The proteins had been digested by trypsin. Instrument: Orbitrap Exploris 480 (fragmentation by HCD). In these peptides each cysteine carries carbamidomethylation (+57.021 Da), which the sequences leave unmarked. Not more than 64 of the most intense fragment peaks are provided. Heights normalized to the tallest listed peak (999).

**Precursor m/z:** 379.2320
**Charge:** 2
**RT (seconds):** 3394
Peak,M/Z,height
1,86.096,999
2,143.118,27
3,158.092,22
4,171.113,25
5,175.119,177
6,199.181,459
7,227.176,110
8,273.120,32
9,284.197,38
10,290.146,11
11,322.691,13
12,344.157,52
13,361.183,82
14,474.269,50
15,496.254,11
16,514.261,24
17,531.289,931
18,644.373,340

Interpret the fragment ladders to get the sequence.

The precursor at m/z 379.2320, charge 2+, has a neutral mass of 756.449 Da.

y series, C-terminal end first, starting from the mass of water plus a proton (19.018):
y1 175.119: +156.101 = R
y2 290.146: +115.027 = D
y3 361.183: +71.037 = A
y4 474.269: +113.086 = L/I
y5 531.289: +57.020 = G
y6 644.373: +113.084 = L/I
MH+ exceeds the last y ion by 113.08, corresponding to L/I

For the b series, read from the N-terminus and start from a proton (1.007):
b2 227.176: +226.169 = a gap consistent with L/I + L/I
b3 284.197: +57.021 = G

The match is the peptide ILGIADR. Its calculated mass is 756.449 Da. The masses do not tell L from I, so that choice is not read from the ladders.

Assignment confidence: near certain
Fragment ions: 86.096 Imm-L/I; 531.289 y5; 199.181 a2; 644.373 y6; 175.119 y1; 227.176 b2; 361.183 y3; 344.157 y3-NH3; 474.269 y4; 284.197 b3; 273.120 y2-NH3; 143.118 int. LG-CO; 171.113 int. LG; 514.261 y5-NH3; 158.092 y1-NH3; 322.691 y6^2+; 290.146 y2